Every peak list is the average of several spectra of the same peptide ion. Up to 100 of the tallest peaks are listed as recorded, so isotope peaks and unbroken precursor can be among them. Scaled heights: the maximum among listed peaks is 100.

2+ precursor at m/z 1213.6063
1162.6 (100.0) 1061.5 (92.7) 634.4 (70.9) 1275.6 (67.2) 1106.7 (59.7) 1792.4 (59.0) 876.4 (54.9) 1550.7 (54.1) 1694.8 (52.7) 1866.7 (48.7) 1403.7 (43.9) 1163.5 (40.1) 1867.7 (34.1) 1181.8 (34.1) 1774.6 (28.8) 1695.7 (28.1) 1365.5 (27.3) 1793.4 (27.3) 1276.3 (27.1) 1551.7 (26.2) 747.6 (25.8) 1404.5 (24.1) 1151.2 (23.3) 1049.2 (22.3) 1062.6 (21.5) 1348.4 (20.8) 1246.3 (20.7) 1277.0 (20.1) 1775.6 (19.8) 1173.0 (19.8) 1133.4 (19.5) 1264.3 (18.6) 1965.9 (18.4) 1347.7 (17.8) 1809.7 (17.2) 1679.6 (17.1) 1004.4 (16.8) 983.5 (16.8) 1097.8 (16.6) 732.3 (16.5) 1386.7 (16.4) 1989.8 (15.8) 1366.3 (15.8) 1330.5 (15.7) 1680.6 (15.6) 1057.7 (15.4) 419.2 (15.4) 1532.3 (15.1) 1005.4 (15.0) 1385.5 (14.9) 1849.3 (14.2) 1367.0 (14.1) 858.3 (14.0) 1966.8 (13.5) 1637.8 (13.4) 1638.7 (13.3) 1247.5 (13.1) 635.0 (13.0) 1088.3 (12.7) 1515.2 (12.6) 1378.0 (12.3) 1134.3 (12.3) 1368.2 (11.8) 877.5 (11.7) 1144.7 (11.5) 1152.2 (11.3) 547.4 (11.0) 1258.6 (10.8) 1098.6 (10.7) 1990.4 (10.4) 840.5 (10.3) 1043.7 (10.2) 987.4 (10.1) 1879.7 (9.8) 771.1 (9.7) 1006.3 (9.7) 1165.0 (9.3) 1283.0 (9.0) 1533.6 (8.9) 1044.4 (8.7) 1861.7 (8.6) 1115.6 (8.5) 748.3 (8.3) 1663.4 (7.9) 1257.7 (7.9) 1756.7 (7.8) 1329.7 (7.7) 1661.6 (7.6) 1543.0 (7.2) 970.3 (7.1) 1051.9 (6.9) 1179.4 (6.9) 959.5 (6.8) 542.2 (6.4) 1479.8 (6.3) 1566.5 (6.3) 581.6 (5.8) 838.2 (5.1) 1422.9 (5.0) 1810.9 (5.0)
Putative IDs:
1) TIVM[Oxidation]VGDGSFQLTGQEISQMIR | 0.99
Calculated monoisotopic mass: 2425.1981 Da
Backbone bonds with an ion: 16 of 21
Protein match: Probable pyruvate decarboxylase Pdc101 (pdc101, Q92345)
Protein positions: 440-461
Species: Schizosaccharomyces pombe
Order not fixed by the main ion series: T1-I2, V3-M4, Q15-E16, M20-R22
Matched peaks: 419.2 (y3 +MIR); 547.4 (y4 +Q); 634.4 (y5 +S); 1004.4 (y8 +QEI); 1061.5 (y9 +G); 1162.6 (y10 +T); 1275.6 (y11 +L); 1403.7 (y12 +Q); 1550.7 (y13 +F); 1637.8 (y14 +S); 1694.8 (y15 +G); 1809.7 (y16 +D); 1866.7 (y17 +G); 1965.9 (y18 +V); 983.5 (y18++); 1106.7 (y20++ +VM[Oxidation]); 732.3 (b7); 1365.5 (b13); 1679.6 (b16 +GQE); 987.4 (y8-NH3); 1257.7 (y11-H2O); 1258.6 (y11-NH3); 1386.7 (y12-NH3); 542.2 (b5-H2O); 858.3 (b9-H2O); 1133.4 (b11-H2O); 1347.7 (b13-H2O); 1661.6 (b16-H2O); 876.4 (y7 or b9); 1062.6 (y9 iso1); 1134.3 (b11-H2O iso1); 1163.5 (y10 iso1); 1366.3 (b13 iso1); 1404.5 (y12 iso1); 1551.7 (y13 iso1); 1638.7 (y14 iso1); 1680.6 (b16 iso1); 1695.7 (y15 iso1); 1867.7 (y17 iso1); 1966.8 (y18 iso1)

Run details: This sample is of Schizosaccharomyces pombe origin. Spectra were acquired by CID fragmentation. Fragment tolerance: 0.5 m/z.